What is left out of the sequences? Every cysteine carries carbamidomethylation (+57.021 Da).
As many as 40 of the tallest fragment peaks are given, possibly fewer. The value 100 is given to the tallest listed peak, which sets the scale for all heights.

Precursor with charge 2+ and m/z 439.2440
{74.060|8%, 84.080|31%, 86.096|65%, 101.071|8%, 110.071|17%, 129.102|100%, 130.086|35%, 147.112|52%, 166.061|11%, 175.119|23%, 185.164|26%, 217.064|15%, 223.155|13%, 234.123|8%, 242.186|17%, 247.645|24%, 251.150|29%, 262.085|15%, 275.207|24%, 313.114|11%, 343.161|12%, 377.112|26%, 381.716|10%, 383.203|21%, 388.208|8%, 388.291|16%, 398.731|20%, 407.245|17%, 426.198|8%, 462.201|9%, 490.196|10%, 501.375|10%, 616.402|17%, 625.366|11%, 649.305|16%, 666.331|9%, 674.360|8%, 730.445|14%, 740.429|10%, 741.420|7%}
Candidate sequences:
1. M[+15.9949]NDILKK (0.99)
PTMs: oxidation on M1
Calculated monoisotopic mass: 876.4739 Da
Matched intensity: 60%
Backbone bonds with an ion: 6 of 6
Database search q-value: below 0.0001
Order not shown by the fragments: none
Fragment assignments: 84.080 = imm. K-NH3, 86.096 = imm. L/I, 129.102 = y(1)-H2O, 130.086 = y(1)-NH3, 147.112 = y(1), 262.085 = b(2), 275.207 = y(2), 313.114 = b(3)-CH4SO, 343.161 = int(NDI), 377.112 = b(3), 388.291 = y(3), 407.245 = parent-CH4SO^2, 426.198 = b(4)-CH4SO, 462.201 = a(4), 490.196 = b(4), 501.375 = y(4), 616.402 = y(5), 730.445 = y(6)

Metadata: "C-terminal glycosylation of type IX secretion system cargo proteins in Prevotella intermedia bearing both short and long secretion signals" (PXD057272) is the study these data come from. Species: Prevotella intermedia ATCC 25611 = DSM 20706. Conditions of this sample: strain: ATCC 25611; medium: brain-heart infusion and tryptic soy broth with hemin, vitamin K and cysteine; time: 24 h growth. Enzyme used for proteolysis: trypsin. The peptides were measured on Orbitrap Fusion Lumos.